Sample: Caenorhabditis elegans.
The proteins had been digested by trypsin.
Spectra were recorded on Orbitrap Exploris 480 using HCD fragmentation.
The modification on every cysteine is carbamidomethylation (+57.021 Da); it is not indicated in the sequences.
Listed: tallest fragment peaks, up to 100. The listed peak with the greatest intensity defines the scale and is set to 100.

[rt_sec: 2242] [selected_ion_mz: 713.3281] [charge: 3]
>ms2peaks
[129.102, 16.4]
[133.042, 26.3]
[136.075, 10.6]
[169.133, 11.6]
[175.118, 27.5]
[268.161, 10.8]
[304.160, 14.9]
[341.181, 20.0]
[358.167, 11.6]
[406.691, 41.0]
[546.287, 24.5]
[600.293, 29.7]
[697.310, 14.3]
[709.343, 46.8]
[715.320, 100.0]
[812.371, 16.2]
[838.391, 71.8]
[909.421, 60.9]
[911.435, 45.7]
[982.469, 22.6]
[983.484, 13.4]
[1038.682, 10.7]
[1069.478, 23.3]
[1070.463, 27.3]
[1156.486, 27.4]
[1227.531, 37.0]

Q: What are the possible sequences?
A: KNEDIDPVASCAEYELER (0.99)

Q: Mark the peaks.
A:
C(cam) immonium: 133.042
Y immonium: 136.075
y1: 175.118
int PVA: 268.161
y2: 304.160
b6++: 358.167
b7++: 406.691
y4: 546.287
b5: 600.293
b6-H2O: 697.310
y5: 709.343
b6: 715.320
b7: 812.371
y6: 838.391
y7: 909.421
b8: 911.435
b9: 982.469
y8: 1069.478
y9: 1156.486
y10: 1227.531